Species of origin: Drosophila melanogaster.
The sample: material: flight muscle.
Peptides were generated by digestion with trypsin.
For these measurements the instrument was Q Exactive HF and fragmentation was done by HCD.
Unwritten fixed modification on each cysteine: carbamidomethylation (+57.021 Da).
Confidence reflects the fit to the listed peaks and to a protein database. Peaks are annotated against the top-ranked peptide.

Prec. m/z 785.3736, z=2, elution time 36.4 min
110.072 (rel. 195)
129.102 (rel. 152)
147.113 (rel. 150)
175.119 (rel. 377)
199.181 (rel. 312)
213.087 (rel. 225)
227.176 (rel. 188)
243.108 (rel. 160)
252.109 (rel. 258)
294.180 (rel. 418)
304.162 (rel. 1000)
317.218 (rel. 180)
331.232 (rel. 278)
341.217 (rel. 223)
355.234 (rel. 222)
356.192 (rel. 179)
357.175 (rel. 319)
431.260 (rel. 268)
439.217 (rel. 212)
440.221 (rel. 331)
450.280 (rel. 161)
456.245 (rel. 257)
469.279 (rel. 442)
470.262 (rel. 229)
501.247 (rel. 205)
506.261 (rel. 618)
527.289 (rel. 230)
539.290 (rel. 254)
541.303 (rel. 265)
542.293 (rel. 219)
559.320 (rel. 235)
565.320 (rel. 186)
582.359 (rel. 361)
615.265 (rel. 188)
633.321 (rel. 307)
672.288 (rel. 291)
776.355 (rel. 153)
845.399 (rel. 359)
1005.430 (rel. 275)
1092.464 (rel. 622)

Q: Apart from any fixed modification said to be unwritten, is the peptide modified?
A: No modifications to list.

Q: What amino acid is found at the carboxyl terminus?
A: The residue is arginine (R).

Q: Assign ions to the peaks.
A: y1 (175.119) | y2 (304.162) | y5 (633.321) | y7 (845.399) | y8 (1005.430) | y9 (1092.464) | y10^2+ (615.265) | y11^2+ (672.288) | b2 (227.176) | b3 (341.217) | a2 (199.181) | int PD (213.087) | int NH (252.109) | immonium H (110.072)

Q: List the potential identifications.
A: IINHSCPDTIDER, 0.99

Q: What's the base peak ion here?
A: The ion y2 accounts for m/z 304.162: the last 2 residues (ER), charge 1+.

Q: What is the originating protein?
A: SD23213p (Fim-RD, D0IQI3), residues 172 to 184 (other genes whose proteins hold it: 2).